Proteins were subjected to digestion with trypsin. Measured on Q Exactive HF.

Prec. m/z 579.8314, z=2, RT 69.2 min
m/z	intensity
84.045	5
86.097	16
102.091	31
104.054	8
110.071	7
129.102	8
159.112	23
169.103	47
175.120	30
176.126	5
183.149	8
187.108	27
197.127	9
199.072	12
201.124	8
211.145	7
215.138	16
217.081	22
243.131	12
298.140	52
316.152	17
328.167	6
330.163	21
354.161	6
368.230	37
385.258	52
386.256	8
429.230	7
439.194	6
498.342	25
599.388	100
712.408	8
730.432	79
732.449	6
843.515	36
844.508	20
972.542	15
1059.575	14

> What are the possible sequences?
VSELMTLPIR
Confidence in the match: 0.99
Not ruled out: none

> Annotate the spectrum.
599.388 y5 | 730.432 y6 | 385.258 y3 | 298.140 b3-H2O | 368.230 y3-NH3 | 843.515 y7 | 175.120 y1 | 187.108 b2 | 498.342 y4 | 159.112 a2 | 217.081 internal SE | 316.152 b3 | 215.138 internal TL | 86.097 L/I immonium | 199.072 internal SE-H2O | 197.127 internal TL-H2O | 104.054 M immonium | 183.149 internal LP-CO | 429.230 b4 | 211.145 internal LP | 84.045 E-H2O immonium | 176.126 y1 isotope

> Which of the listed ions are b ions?
b2, b3 and b4.

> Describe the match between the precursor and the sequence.
Expected m/z 579.8312; deviation +0.4 ppm.

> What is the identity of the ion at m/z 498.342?
m/z 498.342: y4, the last 4 residues (LPIR), charge 1+.